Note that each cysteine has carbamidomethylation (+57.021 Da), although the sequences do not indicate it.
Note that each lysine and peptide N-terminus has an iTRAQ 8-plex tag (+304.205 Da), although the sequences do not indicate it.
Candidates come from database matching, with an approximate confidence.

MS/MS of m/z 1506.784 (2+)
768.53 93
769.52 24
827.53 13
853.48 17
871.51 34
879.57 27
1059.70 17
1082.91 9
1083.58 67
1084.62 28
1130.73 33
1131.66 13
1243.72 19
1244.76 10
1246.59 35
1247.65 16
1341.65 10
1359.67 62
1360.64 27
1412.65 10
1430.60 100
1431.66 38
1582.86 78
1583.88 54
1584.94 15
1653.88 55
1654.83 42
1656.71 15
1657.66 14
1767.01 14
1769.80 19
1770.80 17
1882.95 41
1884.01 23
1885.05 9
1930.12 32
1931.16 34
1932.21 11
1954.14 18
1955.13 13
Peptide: TFCGTPDYIAPEIIAYQPYGK, probability 0.99
Calculated mass: 3011.5564 Da
Matched intensity: 96%
Backbone bonds with an ion: 10 of 20
Order taken from the database: T1-T5, P6-D7, P11-E12, Y16-Q17, P18-K21
Labelled peaks: 768.53 y4 | 769.52 y4 iso1 | 827.53 y12^2 | 853.48 b5-H2O | 871.51 b5 | 879.57 y5-NH3 | 1059.70 y6 | 1083.58 b7 | 1084.62 b7 iso1 | 1130.73 y7 | 1131.66 y7 iso1 | 1243.72 y8 | 1244.76 y8 iso1 | 1246.59 b8 | 1247.65 b8 iso1 | 1341.65 b9-H2O | 1359.67 b9 | 1360.64 b9 iso1 | 1412.65 b10-H2O | 1430.60 b10 | 1431.66 b10 iso1 | 1582.86 y11 | 1583.88 y11 iso1 | 1653.88 y12 | 1654.83 y12 iso1 | 1656.71 b12 | 1657.66 b12 iso1 | 1767.01 y13 | 1769.80 b13 | 1770.80 b13 iso1 | 1882.95 b14 | 1884.01 b14 iso1 | 1930.12 y14 | 1931.16 y14 iso1 | 1954.14 b15 | 1955.13 b15 iso1

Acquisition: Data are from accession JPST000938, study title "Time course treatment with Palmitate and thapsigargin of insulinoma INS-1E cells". Sample source (organism): Rattus rattus. Sample details: material: INS-1E insulinoma cells; strain: INS-1E. Peptides were generated by digestion with trypsin. The instrument in this experiment was LTQ Orbitrap Velos; ions were fragmented by CID. MS2 resolution: low (0.5 m/z tolerance).